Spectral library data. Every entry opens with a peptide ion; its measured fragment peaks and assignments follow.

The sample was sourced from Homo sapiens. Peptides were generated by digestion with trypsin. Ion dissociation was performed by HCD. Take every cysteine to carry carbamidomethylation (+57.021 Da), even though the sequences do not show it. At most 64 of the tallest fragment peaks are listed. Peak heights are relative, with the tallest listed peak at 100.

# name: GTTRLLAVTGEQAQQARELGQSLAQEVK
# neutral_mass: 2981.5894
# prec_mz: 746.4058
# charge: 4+
Peak|M/Z|Int. (%)|assignment
1|101.071|39|Imm-Q
2|102.055|34|Imm-E
3|110.072|22|
4|120.081|52|
5|129.102|43|y1-H2O
6|130.087|25|y1-NH3
7|136.076|35|
8|143.118|14|
9|147.113|57|y1
10|159.076|25|b2
11|185.165|22|
12|187.072|19|int(GE)
13|187.145|22|
14|199.181|21|
15|201.124|23|int(VT)
16|215.139|17|
17|229.119|17|int(EV)
18|246.181|29|y2
19|258.109|17|int(EQ)
20|288.118|19|int(TGE)
21|416.178|16|int(TGEQ)
22|460.239|22|
23|503.280|16|y4
24|574.321|47|y5
25|642.397|26|b6
26|650.359|14|
27|679.383|46|y12^2+
28|687.414|19|y6
29|713.435|75|b7
30|714.895|26|y13^2+
31|731.356|14|
32|737.371|16|
33|770.412|16|y14-NH3^2+
34|774.434|43|y7
35|778.925|44|y14^2+
36|784.504|14|a8
37|803.376|15|
38|812.501|100|b8
39|814.727|25|
40|834.449|23|y15-NH3^2+
41|834.940|15|
42|842.951|47|y15^2+
43|857.416|21|
44|872.678|23|
45|872.927|21|
46|878.475|72|y16^2+
47|900.428|38|
48|901.103|15|
49|913.556|29|b9
50|915.467|17|
51|916.467|19|
52|933.984|21|y17-NH3^2+
53|942.501|51|y17^2+
54|956.007|39|b18^2+
55|959.515|41|y9
56|970.596|22|
57|1012.544|20|b19^2+
58|1027.011|15|y19-NH3^2+
59|1035.539|48|y19^2+
60|1041.061|16|b20^2+
61|1041.549|16|
62|1086.060|33|y20^2+
63|1099.615|26|b11
64|1100.603|17|
Confidence: firm

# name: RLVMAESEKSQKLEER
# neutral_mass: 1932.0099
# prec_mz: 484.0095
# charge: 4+
Peak|M/Z|Int. (%)|assignment
1|101.072|10|Imm-Q
2|102.056|35|Imm-E
3|104.054|16|Imm-M
4|110.072|23|
5|112.088|5|Imm-R-NH3
6|115.087|6|
7|120.082|12|
8|129.067|7|
9|129.103|100|
10|130.050|5|
11|130.087|10|
12|136.076|12|
13|141.103|5|
14|147.113|12|
15|157.109|5|y1-H2O
16|158.093|5|y1-NH3
17|171.077|5|
18|173.129|6|
19|175.120|32|y1
20|186.089|4|
21|189.088|5|
22|195.114|6|
23|199.072|4|
24|201.087|5|int(AE)
25|213.088|5|
26|215.141|5|
27|226.156|7|
28|231.098|5|
29|240.135|12|
30|262.152|6|
31|270.193|6|b2
32|272.174|8|
33|304.162|20|y2
34|341.267|12|a3
35|369.262|35|b3
36|391.194|5|
37|433.206|18|y3
38|472.310|9|a4
39|488.247|4|
40|497.606|6|
41|500.304|29|b4
42|509.291|10|y8^2+
43|539.285|5|
44|543.345|8|a5
45|546.290|17|y4
46|557.287|4|b10-H2O^2+
47|561.310|4|
48|571.343|22|b5
49|603.312|5|
50|616.312|5|
51|617.327|21|y10^2+
52|620.308|6|
53|633.331|6|
54|672.850|7|y11-H2O^2+
55|673.338|7|y11-NH3^2+
56|674.385|7|y5
57|681.850|7|y11^2+
58|682.355|7|y11^2+ 13C
59|690.344|5|
60|700.385|9|b6
61|717.369|11|y12^2+
62|745.907|7|
63|802.446|6|y6
64|889.476|17|y7
Confidence: firm